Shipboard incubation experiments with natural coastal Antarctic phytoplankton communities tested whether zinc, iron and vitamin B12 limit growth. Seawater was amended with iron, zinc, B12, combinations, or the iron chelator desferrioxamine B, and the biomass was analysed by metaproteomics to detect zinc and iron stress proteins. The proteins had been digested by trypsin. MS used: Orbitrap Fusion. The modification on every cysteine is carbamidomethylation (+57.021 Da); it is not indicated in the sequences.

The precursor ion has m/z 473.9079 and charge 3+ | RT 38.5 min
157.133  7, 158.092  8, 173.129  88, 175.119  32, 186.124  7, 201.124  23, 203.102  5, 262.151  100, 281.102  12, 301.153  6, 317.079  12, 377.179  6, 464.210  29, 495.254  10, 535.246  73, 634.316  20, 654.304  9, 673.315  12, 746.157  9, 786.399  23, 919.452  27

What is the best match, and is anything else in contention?
  SIDGKGDIVASDSR, 0.99

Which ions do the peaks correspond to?
y1-NH3 at 158.092 | a2 at 173.129 | y1 at 175.119 | int(GK) at 186.124 | b2 at 201.124 | y2 at 262.151 | int(DGK) at 301.153 | y3 at 377.179 | y4 at 464.210 | y5 at 535.246 | y6 at 634.316 | b7 at 673.315 | b8 at 786.399 | y9 at 919.452

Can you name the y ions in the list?
y1, y2, y3, y4, y5, y6 and y9.

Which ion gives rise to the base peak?
You are looking at y2 at m/z 262.151, which corresponds to the last 2 residues (SR), charge 1+.

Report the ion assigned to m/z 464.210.
Peak at m/z 464.210, assigned y4: the last 4 residues (SDSR), charge 1+.